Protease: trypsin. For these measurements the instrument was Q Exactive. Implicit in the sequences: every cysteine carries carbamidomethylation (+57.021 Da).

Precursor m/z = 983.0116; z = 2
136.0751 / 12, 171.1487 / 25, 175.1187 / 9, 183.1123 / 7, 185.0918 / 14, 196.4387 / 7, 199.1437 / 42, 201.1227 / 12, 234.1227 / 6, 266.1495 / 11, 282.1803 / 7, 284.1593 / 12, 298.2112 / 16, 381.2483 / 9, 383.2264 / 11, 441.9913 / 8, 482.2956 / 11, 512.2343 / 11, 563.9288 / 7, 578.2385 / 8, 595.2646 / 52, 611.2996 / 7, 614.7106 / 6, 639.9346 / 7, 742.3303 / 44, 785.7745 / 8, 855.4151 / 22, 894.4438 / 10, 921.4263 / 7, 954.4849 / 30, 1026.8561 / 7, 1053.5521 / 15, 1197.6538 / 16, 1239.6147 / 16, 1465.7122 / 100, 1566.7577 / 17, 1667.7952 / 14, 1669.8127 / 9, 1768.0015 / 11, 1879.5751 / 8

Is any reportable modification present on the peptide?
None to report.

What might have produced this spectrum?
VVVTTPEGEVVLFPCYR
ID confidence: 99%

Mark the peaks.
- y1, 175.1187
- y4, 595.2646
- y5, 742.3303
- y6, 855.4151
- y7, 954.4849
- y8, 1053.5521
- y10, 1239.6147
- y12, 1465.7122
- y13, 1566.7577
- y14, 1667.7952
- b2, 199.1437
- b3, 298.2112
- y4-NH3, 578.2385
- b4-H2O, 381.2483
- b5-H2O, 482.2956
- a2, 171.1487
- int(VT-H2O), 183.1123
- int(VT), 201.1227
- int(PEGEV), 512.2343
- int(PEGEVV), 611.2996
- imm. Y, 136.0751

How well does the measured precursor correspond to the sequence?
Error in ppm: +0.5 (calculated m/z 983.0111).

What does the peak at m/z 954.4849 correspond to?
m/z 954.4849, ion y7, the last 7 residues (VLFPCYR), charge 1+.